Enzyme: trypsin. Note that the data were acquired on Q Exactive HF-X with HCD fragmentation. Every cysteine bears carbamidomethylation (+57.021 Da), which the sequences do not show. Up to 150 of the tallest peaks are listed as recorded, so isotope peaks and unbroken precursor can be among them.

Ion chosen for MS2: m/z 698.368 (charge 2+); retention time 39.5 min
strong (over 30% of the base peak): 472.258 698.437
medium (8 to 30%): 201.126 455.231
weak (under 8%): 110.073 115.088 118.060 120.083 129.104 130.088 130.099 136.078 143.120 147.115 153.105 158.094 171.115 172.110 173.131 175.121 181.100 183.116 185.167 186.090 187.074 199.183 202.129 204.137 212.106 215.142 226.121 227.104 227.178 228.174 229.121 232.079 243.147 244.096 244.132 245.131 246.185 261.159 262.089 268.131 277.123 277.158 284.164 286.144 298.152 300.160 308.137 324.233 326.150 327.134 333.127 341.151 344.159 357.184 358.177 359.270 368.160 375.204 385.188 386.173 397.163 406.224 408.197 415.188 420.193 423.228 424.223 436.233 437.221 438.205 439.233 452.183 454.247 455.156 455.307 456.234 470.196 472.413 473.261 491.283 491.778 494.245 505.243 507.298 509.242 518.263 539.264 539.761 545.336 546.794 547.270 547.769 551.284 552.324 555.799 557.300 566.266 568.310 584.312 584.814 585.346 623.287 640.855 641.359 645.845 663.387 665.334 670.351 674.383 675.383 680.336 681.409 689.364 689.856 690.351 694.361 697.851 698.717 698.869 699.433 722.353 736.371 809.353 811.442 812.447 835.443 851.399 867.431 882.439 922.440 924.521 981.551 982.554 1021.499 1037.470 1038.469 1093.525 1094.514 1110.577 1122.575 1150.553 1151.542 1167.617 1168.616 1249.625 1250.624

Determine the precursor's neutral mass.
By the relation M = (m/z − 1.00728) × 2, M is 1394.721 Da.

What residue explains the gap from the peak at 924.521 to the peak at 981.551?
Between the peaks lies a gap of 57.030, matching glycine (G), for which the residue mass is 57.021.

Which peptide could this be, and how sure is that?
DIGEGIHEGEIVK
Certainty: 99%

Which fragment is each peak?
a2 at 201.126, y11²⁺ at 584.312, y1 at 147.115, y7 at 811.442, y11 at 1167.617, y1-H2O at 129.104, y9 at 981.551, b2 at 229.121, y11²⁺+i at 584.814, y2 at 246.185, b10 at 1037.470, y12²⁺ at 640.855, y1-NH3 at 130.088, b11 at 1150.553, internal EGIH at 437.221, b3 at 286.144, y5 at 545.336, y6 at 674.383, b12 at 1249.625, y9²⁺ at 491.283, internal GEG at 244.096, parent-H2O²⁺ at 689.364, y11+i at 1168.616, parent-NH3²⁺ at 689.856, y7²⁺ at 406.224, y7+i at 812.447, y12²⁺+i at 641.359, y10²⁺ at 555.799, y9+i at 982.554, b8 at 851.399, b7 at 722.353, y3 at 359.270, b12+i at 1250.624, b10+i at 1038.469, a2+i at 202.129, immonium H at 110.073, b4 at 415.188, y10-H2O²⁺ at 546.794, y8 at 924.521, y6+i at 675.383, y2-H2O at 228.174, b3-H2O at 268.131, parent-NH3²⁺+i at 690.351, internal IGEG at 357.184, a7 at 694.361, internal IGE at 300.160

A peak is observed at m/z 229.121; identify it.
Peak at m/z 229.121, assigned b2: the first 2 residues (DI), charge 1+.